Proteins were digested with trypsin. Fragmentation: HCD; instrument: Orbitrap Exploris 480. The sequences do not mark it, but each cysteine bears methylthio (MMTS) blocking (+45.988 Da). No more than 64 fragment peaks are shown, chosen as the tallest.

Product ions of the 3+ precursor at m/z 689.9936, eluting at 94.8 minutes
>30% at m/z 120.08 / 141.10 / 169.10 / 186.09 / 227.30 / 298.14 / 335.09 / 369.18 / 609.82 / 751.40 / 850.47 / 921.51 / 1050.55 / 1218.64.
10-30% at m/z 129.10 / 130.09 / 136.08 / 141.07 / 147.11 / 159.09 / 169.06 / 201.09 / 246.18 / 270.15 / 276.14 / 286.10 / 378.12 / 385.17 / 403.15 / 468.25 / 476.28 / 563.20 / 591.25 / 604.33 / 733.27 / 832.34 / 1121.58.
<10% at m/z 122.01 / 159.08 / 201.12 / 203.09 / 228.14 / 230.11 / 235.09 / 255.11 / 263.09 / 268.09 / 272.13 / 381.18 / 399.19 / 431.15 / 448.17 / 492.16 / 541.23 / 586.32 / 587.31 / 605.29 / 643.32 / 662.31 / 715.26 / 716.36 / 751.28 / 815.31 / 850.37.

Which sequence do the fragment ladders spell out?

The precursor m/z of 689.9936 at charge 3+ translates to a neutral mass of 2066.959 Da.

y series read C-terminus first; origin at water plus a proton (19.018):
y1 147.11: +128.09 = K
y2 246.18: +99.07 = V
y4 476.28: +230.10 = a gap that fits E + T, or M + V (order open)
y5 604.33: +128.05 = Q
y6 751.40: +147.07 = F
y7 850.47: +99.07 = V
y8 921.51: +71.04 = A
y9 1050.55: +129.04 = E
y10 1121.58: +71.03 = A
y11 1218.64: +97.06 = P
Going from the last y ion to the whole peptide (MH+): 849.33 = residues not identified by this step

b-ion ladder, read starting at the N-terminus, from a single proton (1.007):
b2 186.09: +185.08 = a gap that fits A + N, or G + Q (order open)
b3 335.09: +149.00 = C(+45.99)
b4 448.17: +113.08 = L/I
b5 563.20: +115.03 = D
b7 751.28: +188.08 = a gap that fits G + M, or S + T (order open)

From b 751.28, y 1218.64 and the neutral mass: 99.05 = V

Result: [185.08 Da]CLD[188.08 Da]VPAEAVFQ[230.10 Da]VK, incomplete where a mass is shown. Any L could be I.

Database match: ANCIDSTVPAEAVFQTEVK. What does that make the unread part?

AN accounts for the 185.08 gap (calc. 185.080).
ST accounts for the 188.08 gap (calc. 188.080).
TE accounts for the 230.10 gap (calc. 230.090).
Peptide mass: 2066.965 Da (calculated).

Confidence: 99%
Explained peaks:
120.08  imm. F
129.10  y1-H2O
130.09  y1-NH3
141.10  int. PA-CO
147.11  y1
169.06  b2-NH3
169.10  int. PA
186.09  b2
201.09  int. AE
201.12  int. TV
230.11  int. QT
235.09  int. CI-CO
246.18  y2
263.09  int. CI
272.13  int. AEA
276.14  int. FQ
298.14  int. PAE
335.09  b3
369.18  int. PAEA
378.12  int. CID
431.15  b4-NH3
448.17  b4
468.25  int. PAEAV
476.28  y4
492.16  int. NCID
563.20  b5
586.32  y5-H2O
587.31  y5-NH3
604.33  y5
609.82  y11++
733.27  b7-H2O
751.28  b7
751.40  y6
832.34  b8-H2O
850.47  y7
921.51  y8
1050.55  y9
1121.58  y10
1218.64  y11